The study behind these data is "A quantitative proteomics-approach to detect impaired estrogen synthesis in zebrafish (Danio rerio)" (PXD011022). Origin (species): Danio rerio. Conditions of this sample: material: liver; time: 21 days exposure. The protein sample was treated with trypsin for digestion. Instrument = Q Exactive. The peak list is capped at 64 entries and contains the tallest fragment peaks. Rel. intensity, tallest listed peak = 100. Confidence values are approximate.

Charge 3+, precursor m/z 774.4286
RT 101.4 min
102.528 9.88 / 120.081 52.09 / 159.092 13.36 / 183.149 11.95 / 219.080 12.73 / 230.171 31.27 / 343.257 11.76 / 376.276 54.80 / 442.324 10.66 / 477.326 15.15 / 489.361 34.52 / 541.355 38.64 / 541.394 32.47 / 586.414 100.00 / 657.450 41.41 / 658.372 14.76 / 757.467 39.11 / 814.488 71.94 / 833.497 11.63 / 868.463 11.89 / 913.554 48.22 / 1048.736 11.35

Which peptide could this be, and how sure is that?
[TMT6plex]-LVVTDGVFSMDGDVAPLK[TMT6plex]
Match confidence: confident

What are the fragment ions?
immonium F = 120.08, int SM = 219.08, whole tag = 230.17, b1 = 343.26, y1 = 376.28, b2 = 442.32, y2 = 489.36, b3 = 541.39, y3 = 586.41, y4 = 657.45, b5 = 757.47, b6 = 814.49, b7 = 913.55